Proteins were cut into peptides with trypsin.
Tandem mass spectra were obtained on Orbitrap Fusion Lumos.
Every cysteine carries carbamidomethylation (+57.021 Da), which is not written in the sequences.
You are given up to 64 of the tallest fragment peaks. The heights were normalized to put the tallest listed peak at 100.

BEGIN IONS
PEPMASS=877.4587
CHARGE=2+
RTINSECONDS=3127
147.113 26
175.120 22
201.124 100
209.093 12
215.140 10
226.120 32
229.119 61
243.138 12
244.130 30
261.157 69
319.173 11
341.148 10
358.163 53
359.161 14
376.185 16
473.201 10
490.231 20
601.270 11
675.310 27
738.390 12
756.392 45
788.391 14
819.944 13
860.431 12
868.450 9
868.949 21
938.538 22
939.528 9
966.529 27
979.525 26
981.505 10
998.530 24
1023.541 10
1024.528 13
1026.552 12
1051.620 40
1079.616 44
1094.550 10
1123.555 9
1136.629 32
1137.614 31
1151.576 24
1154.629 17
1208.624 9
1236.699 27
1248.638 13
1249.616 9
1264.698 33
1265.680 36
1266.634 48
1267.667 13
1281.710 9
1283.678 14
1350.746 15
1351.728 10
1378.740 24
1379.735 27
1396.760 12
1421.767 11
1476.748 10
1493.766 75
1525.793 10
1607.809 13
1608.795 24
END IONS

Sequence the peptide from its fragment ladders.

The 2+ precursor at m/z 877.4587 corresponds to a neutral mass of 1752.903 Da.

Beginning at water plus a proton (19.018), read the y ions from the C-terminus:
y1 147.113: +128.095 = K
y2 261.157: +114.044 = N
y3 376.185: +115.028 = D
y4 490.231: +114.046 = N
y6 675.310: +185.079 = a gap that fits A + N, or G + Q (order open)
y7 788.391: +113.081 = L/I
y9 998.530: +210.139 = a gap that fits L/I + P (order open)
y10 1154.629: +156.099 = R
y11 1283.678: +129.049 = E
y12 1396.760: +113.082 = L/I
y13 1525.793: +129.033 = E
Last y -> MH+ (whole peptide): 228.12 = a gap that fits D + L/I, or E + V (order open)

b fragments, read from the N-terminus, starting with one proton (1.007):
b2 229.119: +228.112 = a gap that fits D + L/I, or E + V, or M + P (order open)
b3 358.163: +129.044 = E
b? 756.392: +398.229 = a gap, left open
b? 966.529: +210.137 = a gap that fits L/I + P (order open)
b? 1079.616: +113.087 = L/I
b? 1136.629: +57.013 = G
b? 1264.698: +128.069 = Q
b? 1378.740: +114.042 = N
b? 1493.766: +115.026 = D
b? 1607.809: +114.043 = N
Taking water and the last b ion from MH+ leaves 128.09 = K

Together the steps give [228.112]ELER[210.137]LGQNDNK, with each open stretch written as its mass. I and L are not distinguished.

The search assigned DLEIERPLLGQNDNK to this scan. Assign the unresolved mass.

- DL: calculated 228.111, observed 228.112
- PL: calculated 210.137, observed 210.137
The whole peptide comes to 1752.901 Da, against 1752.903 measured.

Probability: 99%
Fragment matches: a2 201.124; b13 1493.766; y2 261.157; b2 229.119; b3 358.163; y11-17 1266.634; b6 756.392; b9 1079.616; a9 1051.620; y11-18 1265.680; b11 1264.698; b10 1136.629; y10-17 1137.614; y2-17 244.130; y6 675.310; b8 966.529; a11 1236.699; y12-17 1379.735; y1 147.113; b12 1378.740; y9 998.530; a8 938.538; prec-17(2+) 868.949; y4 490.231; y10 1154.629; y3 376.185; a12 1350.746; y3-17 359.161; y11 1283.678; y7 788.391; y14(2+) 819.944; b14 1607.809; y12 1396.760; b6-18 738.390; y4-17 473.201; b13-17 1476.748; y13 1525.793; y9-17 981.505; prec-18(2+) 868.450